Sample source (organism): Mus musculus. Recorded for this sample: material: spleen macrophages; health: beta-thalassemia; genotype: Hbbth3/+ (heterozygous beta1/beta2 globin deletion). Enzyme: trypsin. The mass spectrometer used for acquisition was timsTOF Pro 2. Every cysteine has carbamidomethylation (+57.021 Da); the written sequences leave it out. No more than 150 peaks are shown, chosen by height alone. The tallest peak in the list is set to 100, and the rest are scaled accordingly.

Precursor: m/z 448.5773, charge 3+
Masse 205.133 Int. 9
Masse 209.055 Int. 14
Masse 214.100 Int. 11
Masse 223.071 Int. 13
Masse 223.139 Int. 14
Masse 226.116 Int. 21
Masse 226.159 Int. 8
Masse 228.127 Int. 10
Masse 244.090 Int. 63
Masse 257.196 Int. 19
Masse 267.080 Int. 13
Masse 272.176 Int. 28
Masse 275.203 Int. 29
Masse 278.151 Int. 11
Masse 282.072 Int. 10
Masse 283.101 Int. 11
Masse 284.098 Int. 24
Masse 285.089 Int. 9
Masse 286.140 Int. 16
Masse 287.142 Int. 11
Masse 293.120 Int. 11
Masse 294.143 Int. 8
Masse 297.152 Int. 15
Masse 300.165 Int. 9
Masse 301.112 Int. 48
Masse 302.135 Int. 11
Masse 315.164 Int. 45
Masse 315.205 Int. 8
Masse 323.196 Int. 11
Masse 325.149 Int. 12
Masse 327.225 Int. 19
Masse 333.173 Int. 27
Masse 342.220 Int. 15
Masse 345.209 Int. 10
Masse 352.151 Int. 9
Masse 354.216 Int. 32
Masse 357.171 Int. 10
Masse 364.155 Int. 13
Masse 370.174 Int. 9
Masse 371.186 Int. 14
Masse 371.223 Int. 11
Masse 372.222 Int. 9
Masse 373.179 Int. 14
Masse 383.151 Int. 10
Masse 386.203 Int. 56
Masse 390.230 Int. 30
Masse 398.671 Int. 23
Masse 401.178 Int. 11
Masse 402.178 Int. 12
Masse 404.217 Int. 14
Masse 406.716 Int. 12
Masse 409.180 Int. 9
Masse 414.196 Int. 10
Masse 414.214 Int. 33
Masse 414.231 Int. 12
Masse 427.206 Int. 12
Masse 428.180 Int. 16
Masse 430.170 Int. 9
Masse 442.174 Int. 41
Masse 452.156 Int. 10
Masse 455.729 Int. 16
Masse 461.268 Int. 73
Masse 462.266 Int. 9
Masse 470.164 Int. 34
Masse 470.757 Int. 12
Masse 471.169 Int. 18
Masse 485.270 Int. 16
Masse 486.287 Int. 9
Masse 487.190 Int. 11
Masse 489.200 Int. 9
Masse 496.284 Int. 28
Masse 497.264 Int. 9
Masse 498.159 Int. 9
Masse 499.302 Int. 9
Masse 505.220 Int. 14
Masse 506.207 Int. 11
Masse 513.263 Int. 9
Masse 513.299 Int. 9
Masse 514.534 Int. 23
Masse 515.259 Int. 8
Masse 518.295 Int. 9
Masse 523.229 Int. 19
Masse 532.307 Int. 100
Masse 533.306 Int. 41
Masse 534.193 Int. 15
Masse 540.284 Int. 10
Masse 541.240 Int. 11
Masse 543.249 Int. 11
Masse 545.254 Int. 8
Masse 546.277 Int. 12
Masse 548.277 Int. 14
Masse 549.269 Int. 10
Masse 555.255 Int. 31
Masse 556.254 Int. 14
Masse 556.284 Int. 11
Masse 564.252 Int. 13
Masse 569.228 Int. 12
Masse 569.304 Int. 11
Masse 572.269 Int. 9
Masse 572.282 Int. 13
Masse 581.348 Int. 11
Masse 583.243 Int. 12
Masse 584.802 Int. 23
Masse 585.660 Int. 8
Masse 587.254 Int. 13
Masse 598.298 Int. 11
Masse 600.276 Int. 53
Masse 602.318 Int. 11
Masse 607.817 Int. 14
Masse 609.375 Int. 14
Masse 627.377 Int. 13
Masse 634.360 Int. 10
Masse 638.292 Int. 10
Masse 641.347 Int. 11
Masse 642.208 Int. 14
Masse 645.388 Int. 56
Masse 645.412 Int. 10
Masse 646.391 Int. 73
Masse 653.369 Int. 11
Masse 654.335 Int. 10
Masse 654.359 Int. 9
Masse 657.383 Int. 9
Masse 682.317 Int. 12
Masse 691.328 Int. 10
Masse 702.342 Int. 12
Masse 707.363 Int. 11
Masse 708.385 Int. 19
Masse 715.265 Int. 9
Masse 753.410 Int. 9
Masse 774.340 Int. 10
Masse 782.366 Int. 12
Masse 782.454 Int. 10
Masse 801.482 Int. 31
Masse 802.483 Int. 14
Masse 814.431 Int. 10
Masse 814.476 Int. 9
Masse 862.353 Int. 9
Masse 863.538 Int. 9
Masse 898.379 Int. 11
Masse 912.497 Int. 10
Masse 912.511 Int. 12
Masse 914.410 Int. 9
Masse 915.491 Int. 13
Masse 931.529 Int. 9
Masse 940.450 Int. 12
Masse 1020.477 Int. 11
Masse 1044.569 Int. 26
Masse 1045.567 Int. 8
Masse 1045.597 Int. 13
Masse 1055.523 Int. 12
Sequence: LWNEGVLAADKK
Conf.: almost certain, 99%
PTMs: none
Molecular formula: C61H98N16O18
Mass error: -10.7 ppm
Matched intensity: 34%
Backbone bonds with an ion: 9 of 11
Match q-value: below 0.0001
Source protein: Neutrophil cytosol factor 2 (Ncf2, O70145)
Position in protein: 9-20
Taxon: Mus musculus
Measured neutral mass: 1342.710 Da
Stretches of unproven order: L1-W2
Labelled peaks: 275.20 y2, 390.23 y3, 461.27 y4, 532.31 y5, 645.39 y6, 323.20 y6²⁺, 801.48 y8, 1044.57 y10, 300.17 b2, 414.21 b3, 543.25 b4, 600.28 b5, 257.20 y2-H2O, 372.22 y3-H2O, 627.38 y6-H2O, 912.51 y9-H2O, 583.24 b5-NH3, 682.32 b6-NH3, 272.18 a2, 515.26 a4, 572.28 a5, 283.10 internal NEG-H2O, 286.14 internal EGV, 301.11 internal NEG, 315.16 internal ADK, 386.20 internal AADK, 430.17 internal WNE, 487.19 internal WNEG, 533.31 y5 13C, 802.48 y8 13C, 1045.57 y10 13C